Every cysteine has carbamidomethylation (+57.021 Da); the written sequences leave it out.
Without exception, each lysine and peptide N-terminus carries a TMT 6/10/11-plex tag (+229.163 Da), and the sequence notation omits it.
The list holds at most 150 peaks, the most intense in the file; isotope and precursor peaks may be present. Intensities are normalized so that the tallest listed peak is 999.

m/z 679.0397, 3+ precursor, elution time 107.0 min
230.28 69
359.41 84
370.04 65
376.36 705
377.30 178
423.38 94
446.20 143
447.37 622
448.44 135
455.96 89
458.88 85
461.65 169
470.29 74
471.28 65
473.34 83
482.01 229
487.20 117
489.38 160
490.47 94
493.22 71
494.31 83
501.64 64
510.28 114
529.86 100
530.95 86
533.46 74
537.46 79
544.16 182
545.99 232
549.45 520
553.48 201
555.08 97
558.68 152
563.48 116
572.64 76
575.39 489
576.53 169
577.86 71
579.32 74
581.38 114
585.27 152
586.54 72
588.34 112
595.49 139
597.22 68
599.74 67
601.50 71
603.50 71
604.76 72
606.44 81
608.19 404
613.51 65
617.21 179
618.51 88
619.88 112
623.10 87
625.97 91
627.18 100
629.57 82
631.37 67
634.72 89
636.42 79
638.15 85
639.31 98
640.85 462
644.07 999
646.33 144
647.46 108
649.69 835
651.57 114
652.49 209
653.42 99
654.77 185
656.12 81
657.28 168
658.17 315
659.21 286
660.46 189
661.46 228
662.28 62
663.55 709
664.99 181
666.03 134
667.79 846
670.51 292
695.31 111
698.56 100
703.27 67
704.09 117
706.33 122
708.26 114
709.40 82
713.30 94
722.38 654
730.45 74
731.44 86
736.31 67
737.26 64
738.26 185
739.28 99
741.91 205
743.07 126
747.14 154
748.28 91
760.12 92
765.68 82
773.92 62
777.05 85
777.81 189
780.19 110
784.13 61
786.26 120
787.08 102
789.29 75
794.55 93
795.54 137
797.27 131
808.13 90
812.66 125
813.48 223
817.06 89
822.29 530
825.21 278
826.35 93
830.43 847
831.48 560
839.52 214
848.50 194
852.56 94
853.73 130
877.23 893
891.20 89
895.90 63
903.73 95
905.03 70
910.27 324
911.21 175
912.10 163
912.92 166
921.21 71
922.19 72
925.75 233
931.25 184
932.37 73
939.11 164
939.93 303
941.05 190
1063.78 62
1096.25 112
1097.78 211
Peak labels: 376.36 -> y1, 447.37 -> y2, 575.39 -> y3, 470.29 -> y6++, 563.48 -> y7++, 619.88 -> y8++, 585.27 -> b3, 455.96 -> b6++, 649.69 -> b9++, 830.43 -> b12++, 377.30 -> y1 M+1, 448.44 -> y2 M+1, 576.53 -> y3 M+1
Peptide: IQNPDLWNSYQAK - 90%
Modifications: only the fixed ones; Molecular formula: C87[13C]8H145N21[15N]2O26; Theoretical neutral mass: 2034.0940 Da; Matched intensity: 17%

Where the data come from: Sampled organism(s): Homo sapiens. The sample: run type: fraction series; material: hiPSC-derived pancreatic endocrine cells and adult pancreatic islets (mixed in TMT pool); extract: basic pH reversed-phase peptide fraction. Proteolytic enzyme: trypsin. Fragmentation: CID; instrument: Orbitrap Fusion. Expect fragment mass errors of up to 0.5 m/z.